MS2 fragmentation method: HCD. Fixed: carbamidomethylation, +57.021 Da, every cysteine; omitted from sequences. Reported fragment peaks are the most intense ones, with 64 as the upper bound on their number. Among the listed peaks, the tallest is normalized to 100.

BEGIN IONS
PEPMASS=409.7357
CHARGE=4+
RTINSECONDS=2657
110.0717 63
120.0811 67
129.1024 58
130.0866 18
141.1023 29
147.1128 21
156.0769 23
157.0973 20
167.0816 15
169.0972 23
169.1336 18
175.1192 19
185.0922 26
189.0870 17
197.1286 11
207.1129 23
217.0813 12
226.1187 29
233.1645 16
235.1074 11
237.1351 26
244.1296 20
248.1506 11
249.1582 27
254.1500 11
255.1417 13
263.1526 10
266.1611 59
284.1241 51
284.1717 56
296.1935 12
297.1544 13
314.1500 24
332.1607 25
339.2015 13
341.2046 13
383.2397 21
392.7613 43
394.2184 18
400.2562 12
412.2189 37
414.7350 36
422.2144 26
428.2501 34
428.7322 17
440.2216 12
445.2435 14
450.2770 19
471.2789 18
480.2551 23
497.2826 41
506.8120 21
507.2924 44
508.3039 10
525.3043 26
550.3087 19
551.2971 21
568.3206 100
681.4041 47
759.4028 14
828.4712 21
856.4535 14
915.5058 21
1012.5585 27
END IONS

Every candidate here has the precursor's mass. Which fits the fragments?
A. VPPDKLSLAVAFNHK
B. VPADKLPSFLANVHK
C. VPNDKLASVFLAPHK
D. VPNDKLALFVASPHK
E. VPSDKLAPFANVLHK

Option B: VPADKLPSFLANVHK. The counts of b and y ions that match are 5 for A, 11 for B, 4 for C, 4 for D and 8 for E.

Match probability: 0.99
Identified fragments: 568.32 = y5, 120.08 = imm F, 110.07 = imm H, 266.16 = y2-H2O, 129.10 = y1-H2O, 284.17 = y2, 284.12 = int(PAD), 681.40 = y6, 497.28 = y4, 412.22 = int(PADK), 428.25 = int(ADKL), 1012.56 = y9, 525.30 = int(PADKL), 422.21 = int(ANVH), 332.16 = int(PSF), 314.15 = int(PSF-H2O), 480.26 = y4-NH3, 383.24 = y3, 147.11 = y1, 915.51 = y8, 551.30 = y5-NH3, 828.47 = y7, 169.13 = a2, 130.09 = y1-NH3, 445.24 = int(LPSF), 341.20 = y6^2, 197.13 = b2